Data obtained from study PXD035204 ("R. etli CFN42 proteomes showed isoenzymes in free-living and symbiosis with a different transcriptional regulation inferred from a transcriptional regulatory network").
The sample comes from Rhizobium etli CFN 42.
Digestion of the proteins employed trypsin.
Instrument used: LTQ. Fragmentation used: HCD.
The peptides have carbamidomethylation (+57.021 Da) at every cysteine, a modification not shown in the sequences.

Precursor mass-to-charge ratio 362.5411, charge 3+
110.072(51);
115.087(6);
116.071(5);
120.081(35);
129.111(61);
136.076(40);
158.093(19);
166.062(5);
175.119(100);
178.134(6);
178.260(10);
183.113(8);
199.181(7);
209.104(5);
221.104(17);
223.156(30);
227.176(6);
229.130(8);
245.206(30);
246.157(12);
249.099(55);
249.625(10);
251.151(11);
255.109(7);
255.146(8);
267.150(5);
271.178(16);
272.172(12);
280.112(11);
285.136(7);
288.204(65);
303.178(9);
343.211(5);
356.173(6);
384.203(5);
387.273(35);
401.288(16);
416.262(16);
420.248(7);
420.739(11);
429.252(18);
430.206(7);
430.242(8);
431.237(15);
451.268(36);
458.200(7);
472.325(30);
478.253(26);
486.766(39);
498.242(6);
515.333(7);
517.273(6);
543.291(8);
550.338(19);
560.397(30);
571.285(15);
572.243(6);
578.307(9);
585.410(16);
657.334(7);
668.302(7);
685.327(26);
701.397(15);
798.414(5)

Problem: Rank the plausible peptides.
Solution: LDRGENILR
Match probability: 99%

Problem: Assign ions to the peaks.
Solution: 158.093 is y1-NH3, 175.119 is y1, 271.178 is y2-NH3, 288.204 is y2, 401.288 is y3, 420.248 is y7-H2O++, 420.739 is y7-NH3++, 429.252 is y7++, 458.200 is internal DRGE, 478.253 is y8-NH3++, 486.766 is y8++, 515.333 is y4, 543.291 is a5, 571.285 is b5, 657.334 is a6, 668.302 is b6-NH3, 685.327 is b6, 701.397 is y6, 798.414 is b7

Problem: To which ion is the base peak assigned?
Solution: Assignment for m/z 175.119: y1, i.e. the last residue (R), charge 1+.